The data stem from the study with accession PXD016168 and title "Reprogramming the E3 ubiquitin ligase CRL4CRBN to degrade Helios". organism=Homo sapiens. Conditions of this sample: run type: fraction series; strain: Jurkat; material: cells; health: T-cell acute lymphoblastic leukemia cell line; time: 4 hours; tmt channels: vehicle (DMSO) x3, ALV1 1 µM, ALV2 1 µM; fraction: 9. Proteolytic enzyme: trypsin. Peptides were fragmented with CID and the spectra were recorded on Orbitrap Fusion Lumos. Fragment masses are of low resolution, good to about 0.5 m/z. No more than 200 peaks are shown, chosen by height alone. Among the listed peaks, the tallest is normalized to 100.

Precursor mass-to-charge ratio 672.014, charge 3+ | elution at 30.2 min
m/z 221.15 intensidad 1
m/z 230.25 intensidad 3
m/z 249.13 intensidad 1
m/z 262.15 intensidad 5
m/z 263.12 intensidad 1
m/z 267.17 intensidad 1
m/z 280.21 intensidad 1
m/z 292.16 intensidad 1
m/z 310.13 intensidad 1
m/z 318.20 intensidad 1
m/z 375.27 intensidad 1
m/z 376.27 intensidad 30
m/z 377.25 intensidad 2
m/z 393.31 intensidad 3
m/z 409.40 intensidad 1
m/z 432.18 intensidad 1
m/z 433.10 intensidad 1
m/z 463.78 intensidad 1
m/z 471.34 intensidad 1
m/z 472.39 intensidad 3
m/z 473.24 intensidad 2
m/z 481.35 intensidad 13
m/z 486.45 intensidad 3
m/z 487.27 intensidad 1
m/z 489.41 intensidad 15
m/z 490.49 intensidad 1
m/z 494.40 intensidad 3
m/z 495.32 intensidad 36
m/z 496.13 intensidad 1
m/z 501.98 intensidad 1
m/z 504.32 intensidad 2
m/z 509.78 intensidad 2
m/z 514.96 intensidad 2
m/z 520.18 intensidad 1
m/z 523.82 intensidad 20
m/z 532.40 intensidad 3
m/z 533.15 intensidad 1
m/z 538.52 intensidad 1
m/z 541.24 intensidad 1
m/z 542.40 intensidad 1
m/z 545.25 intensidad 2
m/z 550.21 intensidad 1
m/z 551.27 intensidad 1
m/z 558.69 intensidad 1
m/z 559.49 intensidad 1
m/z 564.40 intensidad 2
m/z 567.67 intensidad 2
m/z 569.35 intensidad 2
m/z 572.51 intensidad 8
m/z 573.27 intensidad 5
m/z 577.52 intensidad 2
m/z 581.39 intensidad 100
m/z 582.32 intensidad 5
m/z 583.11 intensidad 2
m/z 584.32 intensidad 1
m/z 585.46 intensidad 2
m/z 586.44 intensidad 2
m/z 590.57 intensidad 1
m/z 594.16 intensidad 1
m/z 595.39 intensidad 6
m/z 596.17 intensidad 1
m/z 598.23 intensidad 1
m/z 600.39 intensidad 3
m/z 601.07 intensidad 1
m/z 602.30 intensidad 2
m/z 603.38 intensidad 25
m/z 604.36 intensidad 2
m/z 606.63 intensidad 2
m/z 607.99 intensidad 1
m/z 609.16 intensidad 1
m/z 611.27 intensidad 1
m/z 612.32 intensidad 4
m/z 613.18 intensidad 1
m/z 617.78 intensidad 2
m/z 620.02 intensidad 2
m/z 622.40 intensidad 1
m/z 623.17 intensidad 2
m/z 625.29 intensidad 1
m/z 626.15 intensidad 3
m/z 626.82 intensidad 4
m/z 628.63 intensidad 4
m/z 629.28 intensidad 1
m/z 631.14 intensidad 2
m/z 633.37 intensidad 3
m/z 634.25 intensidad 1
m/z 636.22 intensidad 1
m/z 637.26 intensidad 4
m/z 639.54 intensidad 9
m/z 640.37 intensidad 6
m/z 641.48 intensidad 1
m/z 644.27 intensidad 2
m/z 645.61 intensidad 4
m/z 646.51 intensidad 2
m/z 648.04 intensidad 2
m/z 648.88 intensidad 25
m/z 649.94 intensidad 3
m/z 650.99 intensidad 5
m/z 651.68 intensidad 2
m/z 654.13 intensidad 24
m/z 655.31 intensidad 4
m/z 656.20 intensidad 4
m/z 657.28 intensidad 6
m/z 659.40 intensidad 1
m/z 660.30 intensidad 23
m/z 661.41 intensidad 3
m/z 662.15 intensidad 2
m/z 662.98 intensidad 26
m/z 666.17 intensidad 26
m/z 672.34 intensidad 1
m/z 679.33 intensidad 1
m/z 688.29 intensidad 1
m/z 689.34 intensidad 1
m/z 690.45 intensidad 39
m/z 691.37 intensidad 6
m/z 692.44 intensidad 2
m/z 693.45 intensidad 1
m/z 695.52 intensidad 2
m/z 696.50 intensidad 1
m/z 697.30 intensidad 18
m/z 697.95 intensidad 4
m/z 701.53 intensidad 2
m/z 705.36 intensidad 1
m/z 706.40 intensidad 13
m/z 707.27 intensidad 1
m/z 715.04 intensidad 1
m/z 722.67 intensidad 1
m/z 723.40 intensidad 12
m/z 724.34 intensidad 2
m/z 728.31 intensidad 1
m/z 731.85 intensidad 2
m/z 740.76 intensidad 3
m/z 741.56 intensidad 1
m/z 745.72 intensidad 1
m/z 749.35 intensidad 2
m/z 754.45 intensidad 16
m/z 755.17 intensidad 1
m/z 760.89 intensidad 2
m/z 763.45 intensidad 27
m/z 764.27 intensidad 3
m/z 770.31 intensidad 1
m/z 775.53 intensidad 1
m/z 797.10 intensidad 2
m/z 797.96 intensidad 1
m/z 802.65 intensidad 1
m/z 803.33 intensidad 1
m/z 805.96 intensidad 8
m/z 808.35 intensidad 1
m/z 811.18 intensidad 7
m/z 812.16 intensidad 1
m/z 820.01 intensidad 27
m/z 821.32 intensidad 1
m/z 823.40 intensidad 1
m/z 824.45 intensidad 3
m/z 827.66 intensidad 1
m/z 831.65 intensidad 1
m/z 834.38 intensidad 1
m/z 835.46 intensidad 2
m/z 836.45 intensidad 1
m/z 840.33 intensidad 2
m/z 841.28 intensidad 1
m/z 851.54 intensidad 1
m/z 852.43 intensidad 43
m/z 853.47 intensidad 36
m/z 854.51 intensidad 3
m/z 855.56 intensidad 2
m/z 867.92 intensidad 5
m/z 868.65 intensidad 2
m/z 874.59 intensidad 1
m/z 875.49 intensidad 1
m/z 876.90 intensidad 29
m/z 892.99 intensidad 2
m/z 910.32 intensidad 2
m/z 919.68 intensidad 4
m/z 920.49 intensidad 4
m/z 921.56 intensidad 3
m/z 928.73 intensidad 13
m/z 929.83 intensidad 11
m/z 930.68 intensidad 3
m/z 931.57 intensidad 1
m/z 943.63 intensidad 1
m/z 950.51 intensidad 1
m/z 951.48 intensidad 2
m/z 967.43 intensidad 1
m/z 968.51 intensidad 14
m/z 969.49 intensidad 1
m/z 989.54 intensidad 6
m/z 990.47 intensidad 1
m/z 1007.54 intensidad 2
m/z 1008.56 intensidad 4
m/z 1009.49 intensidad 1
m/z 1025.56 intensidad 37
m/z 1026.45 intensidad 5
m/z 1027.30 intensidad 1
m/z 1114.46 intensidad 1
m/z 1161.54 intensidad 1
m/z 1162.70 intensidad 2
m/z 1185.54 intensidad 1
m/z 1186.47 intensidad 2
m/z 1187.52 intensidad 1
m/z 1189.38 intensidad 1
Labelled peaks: 376.27 (y1); 489.41 (y2); 603.38 (y3); 690.45 (y4); 853.47 (y5); 968.51 (y6); 1025.56 (y7); 1162.70 (y8); 393.31 (b1); 494.40 (b2); 595.39 (b3); 723.40 (b4); 852.43 (b5); 989.54 (b6); 495.32 (b6(2+)); 523.82 (b7(2+)); 581.39 (b8(2+)); 662.98 (b9(2+)); 763.45 (b11(2+)); 820.01 (b12(2+)); 1008.56 (y7-NH3); 697.30 (b10-H2O(2+)); 754.45 (b11-H2O(2+)); 706.40 (b10(2+) or b4-NH3); 666.17 (prec-H2O(3+)); 377.25 (y1 isotope); 490.49 (y2 isotope); 604.36 (y3 isotope); 691.37 (y4 isotope); 724.34 (b4 isotope); 854.51 (y5 isotope); 969.49 (y6 isotope); 990.47 (b6 isotope); 1009.49 (y7-NH3 isotope); 1026.45 (y7 isotope)
Best hit: [TMT6plex]-YTTQEHGDYSNIK[TMT6plex] [99%]
Elemental formula: C83[13C]8H138N20[15N]2O29 | Monoisotopic mass: 2013.0209 Da | Bonds covered: 12 of 12 | Source protein: Spermatogenesis-associated protein 13 (SPATA13, Q96N96) | Position in protein: 396-408 | Organism: Homo sapiens | Observed mass: 2013.020 Da | Order not shown by the fragments: none